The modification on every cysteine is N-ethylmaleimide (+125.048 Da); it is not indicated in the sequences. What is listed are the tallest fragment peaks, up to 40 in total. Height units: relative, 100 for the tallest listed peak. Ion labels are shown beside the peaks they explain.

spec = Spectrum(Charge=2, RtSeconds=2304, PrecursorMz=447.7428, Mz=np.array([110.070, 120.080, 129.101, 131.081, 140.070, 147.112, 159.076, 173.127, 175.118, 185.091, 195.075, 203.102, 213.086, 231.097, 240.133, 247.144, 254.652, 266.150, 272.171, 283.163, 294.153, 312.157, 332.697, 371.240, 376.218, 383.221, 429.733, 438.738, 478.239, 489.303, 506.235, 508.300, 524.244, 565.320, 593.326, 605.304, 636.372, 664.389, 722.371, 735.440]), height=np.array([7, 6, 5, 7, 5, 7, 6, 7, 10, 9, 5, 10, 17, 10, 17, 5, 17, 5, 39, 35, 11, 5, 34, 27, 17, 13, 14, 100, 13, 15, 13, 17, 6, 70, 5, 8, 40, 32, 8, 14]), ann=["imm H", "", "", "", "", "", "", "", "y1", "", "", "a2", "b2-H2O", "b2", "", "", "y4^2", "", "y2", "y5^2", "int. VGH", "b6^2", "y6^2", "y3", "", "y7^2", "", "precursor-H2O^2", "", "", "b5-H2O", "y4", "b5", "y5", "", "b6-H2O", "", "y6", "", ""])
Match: ETVGHVPR
Certainty: high, 99%
Mods: none
Formula: C38H63N13O12
Monoisotopic mass: 893.4719 Da
Precursor mass error: -1.0 ppm
Backbone bonds with an ion: 7 of 7
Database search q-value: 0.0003
Observed mass: 893.471 Da
Peptide ends: one end was not made by the enzyme

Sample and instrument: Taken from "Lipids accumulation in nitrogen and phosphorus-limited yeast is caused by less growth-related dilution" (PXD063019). The study's record names Yarrowia lipolytica and Rhodotorula toruloides. Sample details: strain: IFO0880; material: cells; method: label-free data-dependent acquisition, Orbitrap Fusion Lumos. The proteins had been digested by trypsin. Spectra were acquired by HCD fragmentation.